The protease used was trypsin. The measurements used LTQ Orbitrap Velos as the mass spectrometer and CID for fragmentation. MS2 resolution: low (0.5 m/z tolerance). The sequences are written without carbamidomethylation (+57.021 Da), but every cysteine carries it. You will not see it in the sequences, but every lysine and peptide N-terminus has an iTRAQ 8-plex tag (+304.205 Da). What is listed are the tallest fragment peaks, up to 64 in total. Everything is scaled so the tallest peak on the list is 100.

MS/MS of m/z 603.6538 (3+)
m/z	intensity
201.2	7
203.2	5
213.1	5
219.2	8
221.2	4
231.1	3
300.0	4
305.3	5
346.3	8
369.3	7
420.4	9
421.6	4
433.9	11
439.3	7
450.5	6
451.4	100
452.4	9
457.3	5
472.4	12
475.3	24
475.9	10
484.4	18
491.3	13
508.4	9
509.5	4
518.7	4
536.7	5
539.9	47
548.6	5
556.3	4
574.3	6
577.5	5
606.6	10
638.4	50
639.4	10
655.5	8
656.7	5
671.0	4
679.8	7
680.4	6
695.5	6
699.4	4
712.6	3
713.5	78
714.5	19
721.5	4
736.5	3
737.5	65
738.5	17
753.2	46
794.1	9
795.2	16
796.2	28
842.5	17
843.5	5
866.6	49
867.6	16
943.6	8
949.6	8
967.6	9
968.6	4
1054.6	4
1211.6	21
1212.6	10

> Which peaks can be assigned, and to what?
y1 +K = 451.4; y2++ +F = 300.0; y3 +D = 713.5; y4 +E = 842.5; y5 +T = 943.6; y5++ = 472.4; b1 +D = 420.4; b2 +A = 491.3; b3 +F = 638.4; b4 +V = 737.5; b5 +E = 866.6; b5++ = 433.9; b6 +T = 967.6; b6++ = 484.4; b8 +ED = 1211.6; b8++ = 606.6; b9++ +F = 679.8; y6-H2O = 1054.6; y7-H2O++ = 577.5; b6-H2O = 949.6; b6-H2O++ = 475.3; b7-H2O++ = 539.9; b9-H2O++ = 671.0; y1 isotope = 452.4; b3 isotope = 639.4; y3 isotope = 714.5; b4 isotope = 738.5; y4 isotope = 843.5; b5 isotope = 867.6; b6 isotope = 968.6; b8 isotope = 1212.6

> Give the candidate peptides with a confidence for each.
DAFVETEDFK, probability 0.99

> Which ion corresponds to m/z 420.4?
m/z 420.4 is due to b1, that is, the first residue (D), charge 1+.

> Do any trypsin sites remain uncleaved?
It has none.